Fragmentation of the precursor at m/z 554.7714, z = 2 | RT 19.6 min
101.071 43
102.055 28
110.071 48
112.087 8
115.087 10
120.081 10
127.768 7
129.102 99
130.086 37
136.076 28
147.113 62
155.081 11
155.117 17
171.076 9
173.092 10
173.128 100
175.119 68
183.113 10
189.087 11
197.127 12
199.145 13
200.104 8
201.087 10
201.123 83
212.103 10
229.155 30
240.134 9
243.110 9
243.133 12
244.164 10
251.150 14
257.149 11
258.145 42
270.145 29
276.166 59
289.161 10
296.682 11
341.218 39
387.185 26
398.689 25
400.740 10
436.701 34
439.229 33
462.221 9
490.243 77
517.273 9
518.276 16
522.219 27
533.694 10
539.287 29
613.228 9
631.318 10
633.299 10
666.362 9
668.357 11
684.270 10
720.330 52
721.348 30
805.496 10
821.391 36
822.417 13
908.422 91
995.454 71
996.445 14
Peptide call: LSSTSDIEEK - 99%
Chemical formula: C45H77N11O21
Bonds covered: 7 of 9
Organism: Mus musculus
Precursor neutral mass: 1107.528 Da
Annotation: [(102.055, "imm E"), (129.102, "y(1)-18"), (130.086, "y(1)-17"), (147.113, "y(1)"), (173.128, "a(2)"), (183.113, "b(2)-18"), (201.123, "b(2)"), (258.145, "y(2)-18"), (270.145, "b(3)-18"), (387.185, "y(3)-18"), (518.276, "y(4)"), (633.299, "y(5)"), (720.330, "y(6)"), (821.391, "y(7)"), (908.422, "y(8)"), (995.454, "y(9)")]

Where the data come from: Taxonomy: Mus musculus. Sample conditions: material: brain lysate; extract: RNA pulldown eluate (biotin elution). Peptides were produced with trypsin as the protease. The mass spectrometer used for acquisition was Q Exactive HF.